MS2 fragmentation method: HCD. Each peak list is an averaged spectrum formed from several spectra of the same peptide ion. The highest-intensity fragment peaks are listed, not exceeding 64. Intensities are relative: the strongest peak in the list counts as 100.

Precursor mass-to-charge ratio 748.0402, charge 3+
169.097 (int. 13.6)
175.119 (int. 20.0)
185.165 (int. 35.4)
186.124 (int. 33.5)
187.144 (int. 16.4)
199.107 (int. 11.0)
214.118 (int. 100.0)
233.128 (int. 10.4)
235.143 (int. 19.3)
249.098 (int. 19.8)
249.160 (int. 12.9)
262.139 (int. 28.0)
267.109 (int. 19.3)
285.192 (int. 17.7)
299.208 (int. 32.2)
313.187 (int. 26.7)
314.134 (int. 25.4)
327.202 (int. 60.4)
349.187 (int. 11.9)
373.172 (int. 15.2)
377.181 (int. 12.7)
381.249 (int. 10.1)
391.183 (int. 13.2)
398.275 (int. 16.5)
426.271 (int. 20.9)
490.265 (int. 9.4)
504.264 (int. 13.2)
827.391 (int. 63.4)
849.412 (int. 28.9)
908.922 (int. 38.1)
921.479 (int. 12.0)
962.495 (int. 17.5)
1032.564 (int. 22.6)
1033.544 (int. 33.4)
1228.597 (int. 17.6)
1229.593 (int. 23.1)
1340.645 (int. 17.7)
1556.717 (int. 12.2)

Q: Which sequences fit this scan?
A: GGVIVYPTDSGYALGC[+57.0215]KIEDK, 0.99

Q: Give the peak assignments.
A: b3 214.12; y15²⁺ 827.39; b4 327.20; y16²⁺ 908.92; a3 186.12; a4 299.21; y7 849.41; y2 262.14; PTD internal 314.13; b5 426.27; y12 1340.65; y8 962.50; a5 398.28; y3-H2O 373.17; y3 391.18; y4 504.26; y14 1556.72; PT internal 199.11